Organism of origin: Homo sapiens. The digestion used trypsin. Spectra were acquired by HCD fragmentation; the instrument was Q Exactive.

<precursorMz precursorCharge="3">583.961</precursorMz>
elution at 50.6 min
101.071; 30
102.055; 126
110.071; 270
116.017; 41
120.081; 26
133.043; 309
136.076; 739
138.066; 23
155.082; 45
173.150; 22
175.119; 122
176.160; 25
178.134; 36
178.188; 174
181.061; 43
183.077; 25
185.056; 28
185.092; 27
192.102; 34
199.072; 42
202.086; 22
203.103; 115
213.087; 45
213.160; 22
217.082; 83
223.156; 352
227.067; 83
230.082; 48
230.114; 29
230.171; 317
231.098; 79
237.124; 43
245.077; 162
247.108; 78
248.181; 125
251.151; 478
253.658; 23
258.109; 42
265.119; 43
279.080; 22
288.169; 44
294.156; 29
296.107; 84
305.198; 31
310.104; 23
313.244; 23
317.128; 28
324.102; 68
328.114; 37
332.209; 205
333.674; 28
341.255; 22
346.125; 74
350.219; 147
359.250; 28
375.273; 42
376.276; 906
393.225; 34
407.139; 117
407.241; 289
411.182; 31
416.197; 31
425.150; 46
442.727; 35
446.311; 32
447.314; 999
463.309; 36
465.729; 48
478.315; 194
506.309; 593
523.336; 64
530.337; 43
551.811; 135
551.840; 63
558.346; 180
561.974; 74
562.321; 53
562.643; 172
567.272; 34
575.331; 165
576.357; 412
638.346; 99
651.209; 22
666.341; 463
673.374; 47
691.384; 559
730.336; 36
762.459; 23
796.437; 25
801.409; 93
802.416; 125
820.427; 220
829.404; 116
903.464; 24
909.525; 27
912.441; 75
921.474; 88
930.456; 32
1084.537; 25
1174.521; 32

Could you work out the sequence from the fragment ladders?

The precursor's neutral mass is 1748.861 Da, given m/z 583.961 and charge 3+.

Here is the y series, read from the C-terminus and starting from water plus a proton (19.018):
y1 376.276: +357.258 = K(+229.16)
y2 447.314: +71.038 = A
y3 576.357: +129.043 = E
y4 691.384: +115.027 = D
y5 820.427: +129.043 = E
y6 921.474: +101.047 = T
y7 1084.537: +163.063 = Y
End of the y ladder to MH+: 665.33 = residues not identified by this step

b ladder, read from the N-terminal end, beginning with a proton (1.007):
b2 251.151: +250.144 = a gap (could be H + L/I, in either order)
b3 350.219: +99.068 = V
b4 407.241: +57.022 = G
b5 506.309: +99.068 = V
b6 666.341: +160.032 = C(+57.02)
b7 829.404: +163.063 = Y
b8 930.456: +101.052 = T
b10 1174.521: +244.065 = a gap (could be D + E, in either order)
Spacing between the final b ion and MH+ minus water: 557.34 = residues not identified by this step

That gives <250.144>VGVC[+57.0215]YTEDEAK[+229.1629]; these steps do not settle the rest.

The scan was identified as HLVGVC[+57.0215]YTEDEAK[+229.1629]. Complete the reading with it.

HL weighs 250.143, for the gap of 250.144.
Peptide mass: 1748.861 Da (calculated).

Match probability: 0.99
Fragment assignments:
ion	m/z
y2	447.314
y1	376.276
imm. Y	136.076
b5	506.309
y4	691.384
b2	251.151
b6	666.341
y3	576.357
a2	223.156
whole tag	230.171
imm. C(cam)	133.043
b4	407.241
imm. H	110.071
y5	820.427
b3-H2O	332.209
a5	478.315
y3-H2O	558.346
int ED	245.077
b3	350.219
imm. E	102.055
y5-H2O	802.416
int C[+57.0215]YT-H2O	407.139
b7	829.404
int TE-CO	203.103
a6	638.346
a7	801.409
y6	921.474
int C[+57.0215]Y-CO	296.107
int ED-H2O	227.067
int ED-CO	217.082
int TE	231.098
int YT-H2O	247.108
b8-H2O	912.441
int TED	346.125
int C[+57.0215]Y	324.102
b8++	465.729
y4-H2O	673.374
int C[+57.0215]YT	425.150
int TE-H2O	213.087
int YT	265.119
int YT-CO	237.124
int TED-H2O	328.114
b8	930.456
b10	1174.521
int VGVC[+57.0215]	416.197
b6++	333.674
int GVC[+57.0215]	317.128
y1-NH3	359.250
y7	1084.537
y6-H2O	903.464
b5++	253.658
int LV	213.160